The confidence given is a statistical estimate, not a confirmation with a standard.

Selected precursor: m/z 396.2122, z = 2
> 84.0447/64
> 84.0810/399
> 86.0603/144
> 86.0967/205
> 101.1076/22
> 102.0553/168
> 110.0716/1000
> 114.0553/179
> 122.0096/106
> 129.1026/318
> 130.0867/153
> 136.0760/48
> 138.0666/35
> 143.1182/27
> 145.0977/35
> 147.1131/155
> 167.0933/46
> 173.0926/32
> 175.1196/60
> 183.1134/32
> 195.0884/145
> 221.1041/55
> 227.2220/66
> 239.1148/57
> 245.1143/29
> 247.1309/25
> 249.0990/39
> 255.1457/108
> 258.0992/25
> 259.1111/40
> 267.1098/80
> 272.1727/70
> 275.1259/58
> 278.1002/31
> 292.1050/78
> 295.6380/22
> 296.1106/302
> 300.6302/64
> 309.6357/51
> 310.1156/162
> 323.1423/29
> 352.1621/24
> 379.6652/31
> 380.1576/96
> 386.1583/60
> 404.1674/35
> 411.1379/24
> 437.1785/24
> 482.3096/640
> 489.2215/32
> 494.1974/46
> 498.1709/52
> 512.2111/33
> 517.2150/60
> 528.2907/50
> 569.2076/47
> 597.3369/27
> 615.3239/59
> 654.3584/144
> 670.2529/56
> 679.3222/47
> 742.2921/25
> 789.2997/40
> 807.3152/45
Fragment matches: 175.1196 -> y1 +R; 272.1727 -> y2 +P; 482.3096 -> y4 +PI; 597.3369 -> y5 +D; 654.3584 -> y6 +G; 195.0884 -> b2 +HG; 310.1156 -> b3 +D; 255.1457 -> y2-NH3; 292.1050 -> b3-H2O; 167.0933 -> a2; 86.0967 -> L/I immonium; 110.0716 -> H immonium
Assignment: HGDPIPR
Conf.: 0.99
Mods: none | Formula: C34H54N12O10 | Precursor mass error: +1.6 ppm | Bond coverage: 5 of 6 | From protein: tryptophan 5-monooxygenase (tph1a, Q6PBX4) | Location: 196-202 | Taxon: Danio rerio

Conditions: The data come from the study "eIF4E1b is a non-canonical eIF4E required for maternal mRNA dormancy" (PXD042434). The sample derives from Danio rerio. Peptides were generated by digestion with trypsin. The method of fragmentation was HCD.